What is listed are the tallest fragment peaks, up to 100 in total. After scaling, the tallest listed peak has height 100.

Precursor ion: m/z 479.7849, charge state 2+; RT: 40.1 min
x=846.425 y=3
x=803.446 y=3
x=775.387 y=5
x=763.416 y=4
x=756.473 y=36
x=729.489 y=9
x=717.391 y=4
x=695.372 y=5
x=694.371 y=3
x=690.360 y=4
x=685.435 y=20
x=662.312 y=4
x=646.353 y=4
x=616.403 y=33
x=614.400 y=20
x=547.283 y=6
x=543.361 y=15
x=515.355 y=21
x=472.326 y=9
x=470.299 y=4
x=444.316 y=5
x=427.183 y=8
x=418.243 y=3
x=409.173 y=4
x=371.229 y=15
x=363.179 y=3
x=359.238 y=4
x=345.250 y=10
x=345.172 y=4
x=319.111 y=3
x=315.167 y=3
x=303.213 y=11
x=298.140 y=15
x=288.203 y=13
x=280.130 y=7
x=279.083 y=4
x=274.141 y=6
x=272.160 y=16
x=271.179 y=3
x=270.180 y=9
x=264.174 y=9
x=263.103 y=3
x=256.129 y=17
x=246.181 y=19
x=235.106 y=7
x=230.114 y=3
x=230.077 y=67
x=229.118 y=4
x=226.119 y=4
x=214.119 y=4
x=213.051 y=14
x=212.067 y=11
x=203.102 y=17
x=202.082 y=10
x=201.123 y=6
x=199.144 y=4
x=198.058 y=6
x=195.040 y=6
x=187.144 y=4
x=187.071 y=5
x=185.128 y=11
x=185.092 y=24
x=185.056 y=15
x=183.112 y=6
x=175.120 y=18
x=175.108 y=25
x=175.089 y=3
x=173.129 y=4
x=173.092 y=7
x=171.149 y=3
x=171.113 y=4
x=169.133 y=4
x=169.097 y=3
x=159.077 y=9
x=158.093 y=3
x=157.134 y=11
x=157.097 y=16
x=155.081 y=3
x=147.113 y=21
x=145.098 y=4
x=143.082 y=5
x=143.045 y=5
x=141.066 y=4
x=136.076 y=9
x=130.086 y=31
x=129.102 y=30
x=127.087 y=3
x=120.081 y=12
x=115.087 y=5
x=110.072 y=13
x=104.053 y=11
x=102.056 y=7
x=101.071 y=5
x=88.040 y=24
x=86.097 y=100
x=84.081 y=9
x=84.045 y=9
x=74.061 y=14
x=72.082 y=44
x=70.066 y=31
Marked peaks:
ion	m/z
y1	175.120
y2	288.203
y3	359.238
y4	472.326
y5	543.361
y6	614.400
y7	685.435
y8	756.473
b2	203.102
b3	274.141
b4	345.172
y1-NH3	158.093
y2-NH3	271.179
b2-H2O	185.092
b3-H2O	256.129
a1	74.061
a2	175.108
internal AAA	214.119
internal TAAA	315.167
immonium L/I	86.097
Suggested sequence: TTAAAALALR, good
Modified residues: none
Molecular formula: C41H75N13O13
Theoretical neutral mass: 957.5607 Da
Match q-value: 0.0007
Source protein: arsenite-transporting ATPase (agmR, Q1D068)
Precursor neutral mass: 957.555 Da
Residues whose order the peaks leave open: none

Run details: Organism: Myxococcus xanthus DK 1622. Conditions of this sample: strain: DK1622 derivative. Protease for the digest: trypsin. Analysis was carried out on Q Exactive.